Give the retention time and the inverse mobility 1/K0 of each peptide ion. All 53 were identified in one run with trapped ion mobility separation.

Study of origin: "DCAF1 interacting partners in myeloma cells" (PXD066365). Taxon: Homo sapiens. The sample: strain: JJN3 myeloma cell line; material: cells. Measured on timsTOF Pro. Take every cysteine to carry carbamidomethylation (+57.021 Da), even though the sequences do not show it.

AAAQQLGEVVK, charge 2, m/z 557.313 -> 1/K0 0.873, RT 47.0 min
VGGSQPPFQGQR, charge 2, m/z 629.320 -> 1/K0 0.887, RT 38.8 min
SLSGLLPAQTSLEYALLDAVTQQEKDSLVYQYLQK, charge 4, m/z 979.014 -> 1/K0 1.155, RT 116.9 min
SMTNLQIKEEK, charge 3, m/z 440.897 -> 1/K0 0.776, RT 41.1 min
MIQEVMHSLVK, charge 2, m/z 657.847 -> 1/K0 0.977, RT 69.7 min
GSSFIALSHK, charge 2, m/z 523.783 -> 1/K0 0.871, RT 43.2 min
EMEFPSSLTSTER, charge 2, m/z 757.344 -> 1/K0 1.016, RT 74.4 min
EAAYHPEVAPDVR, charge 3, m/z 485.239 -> 1/K0 0.875, RT 46.4 min
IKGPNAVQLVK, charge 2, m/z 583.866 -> 1/K0 0.904, RT 46.6 min
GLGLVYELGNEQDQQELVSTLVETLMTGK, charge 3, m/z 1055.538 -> 1/K0 1.206, RT 118.9 min
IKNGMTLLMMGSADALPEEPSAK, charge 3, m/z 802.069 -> 1/K0 1.024, RT 92.0 min
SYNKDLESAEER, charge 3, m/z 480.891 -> 1/K0 0.777, RT 37.8 min
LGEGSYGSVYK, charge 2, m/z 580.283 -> 1/K0 0.881, RT 49.2 min
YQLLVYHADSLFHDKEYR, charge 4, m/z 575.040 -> 1/K0 0.851, RT 79.7 min
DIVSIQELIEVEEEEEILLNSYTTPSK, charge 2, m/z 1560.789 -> 1/K0 1.486, RT 118.7 min
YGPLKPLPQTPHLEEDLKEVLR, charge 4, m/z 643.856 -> 1/K0 0.932, RT 90.3 min
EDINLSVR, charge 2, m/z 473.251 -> 1/K0 0.822, RT 52.9 min
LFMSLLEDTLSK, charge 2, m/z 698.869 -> 1/K0 0.985, RT 104.5 min
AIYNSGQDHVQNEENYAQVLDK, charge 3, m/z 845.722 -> 1/K0 0.928, RT 68.8 min
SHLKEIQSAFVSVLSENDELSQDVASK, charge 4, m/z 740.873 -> 1/K0 0.878, RT 97.3 min
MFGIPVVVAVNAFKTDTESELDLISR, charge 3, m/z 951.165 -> 1/K0 1.071, RT 115.9 min
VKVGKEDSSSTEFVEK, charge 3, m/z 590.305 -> 1/K0 0.807, RT 39.2 min
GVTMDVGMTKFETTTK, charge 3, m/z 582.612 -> 1/K0 0.789, RT 68.1 min
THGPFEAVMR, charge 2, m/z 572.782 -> 1/K0 0.872, RT 50.7 min
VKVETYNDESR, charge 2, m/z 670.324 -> 1/K0 0.939, RT 33.0 min
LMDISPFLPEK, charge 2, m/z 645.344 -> 1/K0 0.942, RT 94.2 min
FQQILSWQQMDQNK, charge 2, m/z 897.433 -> 1/K0 1.098, RT 85.0 min
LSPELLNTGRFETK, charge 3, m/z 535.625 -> 1/K0 0.818, RT 68.5 min
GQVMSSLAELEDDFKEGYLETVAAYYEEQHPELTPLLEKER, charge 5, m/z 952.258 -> 1/K0 1.084, RT 114.1 min
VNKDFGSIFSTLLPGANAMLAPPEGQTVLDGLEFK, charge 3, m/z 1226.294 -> 1/K0 1.183, RT 115.4 min
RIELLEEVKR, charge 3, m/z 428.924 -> 1/K0 0.744, RT 52.6 min
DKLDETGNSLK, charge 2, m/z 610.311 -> 1/K0 0.902, RT 36.0 min
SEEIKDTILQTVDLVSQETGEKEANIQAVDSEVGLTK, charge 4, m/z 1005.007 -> 1/K0 1.164, RT 108.3 min
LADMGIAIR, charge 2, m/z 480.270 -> 1/K0 0.816, RT 67.3 min
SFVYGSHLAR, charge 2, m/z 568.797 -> 1/K0 0.925, RT 44.1 min
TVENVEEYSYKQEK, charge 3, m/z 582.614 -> 1/K0 0.856, RT 44.7 min
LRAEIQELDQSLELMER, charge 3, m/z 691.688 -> 1/K0 0.878, RT 95.9 min
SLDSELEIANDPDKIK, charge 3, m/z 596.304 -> 1/K0 0.902, RT 72.6 min
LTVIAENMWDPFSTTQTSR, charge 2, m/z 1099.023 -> 1/K0 1.184, RT 104.1 min
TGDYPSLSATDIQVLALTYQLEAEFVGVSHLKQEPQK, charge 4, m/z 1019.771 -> 1/K0 1.120, RT 116.5 min
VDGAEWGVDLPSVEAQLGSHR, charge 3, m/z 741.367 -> 1/K0 0.977, RT 94.3 min
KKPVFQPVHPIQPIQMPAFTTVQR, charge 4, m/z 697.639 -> 1/K0 0.987, RT 84.4 min
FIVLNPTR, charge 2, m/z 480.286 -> 1/K0 0.855, RT 63.6 min
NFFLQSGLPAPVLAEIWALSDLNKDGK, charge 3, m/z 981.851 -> 1/K0 1.066, RT 117.7 min
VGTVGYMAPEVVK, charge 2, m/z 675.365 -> 1/K0 0.970, RT 66.6 min
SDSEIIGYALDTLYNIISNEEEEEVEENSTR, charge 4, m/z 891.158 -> 1/K0 1.073, RT 119.0 min
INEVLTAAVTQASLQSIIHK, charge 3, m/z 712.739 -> 1/K0 0.973, RT 96.3 min
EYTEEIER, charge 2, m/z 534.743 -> 1/K0 0.880, RT 41.3 min
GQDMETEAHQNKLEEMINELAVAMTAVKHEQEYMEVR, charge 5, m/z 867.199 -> 1/K0 1.034, RT 110.3 min
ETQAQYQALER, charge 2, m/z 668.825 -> 1/K0 0.929, RT 43.3 min
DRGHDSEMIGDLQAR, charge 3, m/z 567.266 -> 1/K0 0.794, RT 47.7 min
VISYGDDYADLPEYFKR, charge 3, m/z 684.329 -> 1/K0 0.938, RT 89.9 min
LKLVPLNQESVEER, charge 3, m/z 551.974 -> 1/K0 0.814, RT 65.3 min